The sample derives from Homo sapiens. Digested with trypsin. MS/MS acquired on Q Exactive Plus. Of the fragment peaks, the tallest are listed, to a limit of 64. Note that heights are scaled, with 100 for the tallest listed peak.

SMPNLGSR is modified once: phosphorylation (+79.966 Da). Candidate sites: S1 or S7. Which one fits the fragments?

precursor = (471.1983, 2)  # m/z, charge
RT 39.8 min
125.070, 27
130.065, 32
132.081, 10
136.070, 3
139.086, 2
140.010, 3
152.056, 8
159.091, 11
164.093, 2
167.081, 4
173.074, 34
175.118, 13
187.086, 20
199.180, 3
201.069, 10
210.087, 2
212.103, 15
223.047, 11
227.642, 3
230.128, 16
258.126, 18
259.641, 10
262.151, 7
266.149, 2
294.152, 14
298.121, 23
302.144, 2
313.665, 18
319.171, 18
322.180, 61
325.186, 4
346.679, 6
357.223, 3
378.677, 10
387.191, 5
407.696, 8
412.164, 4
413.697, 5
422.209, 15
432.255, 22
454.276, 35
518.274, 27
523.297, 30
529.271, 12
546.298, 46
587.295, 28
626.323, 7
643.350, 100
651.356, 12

The modification is located at S1, i.e. S[Phospho]MPNLGSR. y6^2 at 322.180, y5 at 546.298 and y6 at 643.350 can be explained by S1 but not by S7.

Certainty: confident
Peak labels:
ion	m/z
y6	643.350
y6^2	322.180
y5	546.298
b3-H3PO4	298.121
y4	432.255
y3	319.171
y6-NH3^2	313.665
PN internal	212.103
precursor-H3PO4^2	422.209
y1	175.118
y5-NH3	529.271
b2-H3PO4	201.069
y6-NH3	626.323
y2	262.151
PNL internal	325.186
b4-H3PO4	412.164
a1	140.010
y3-NH3	302.144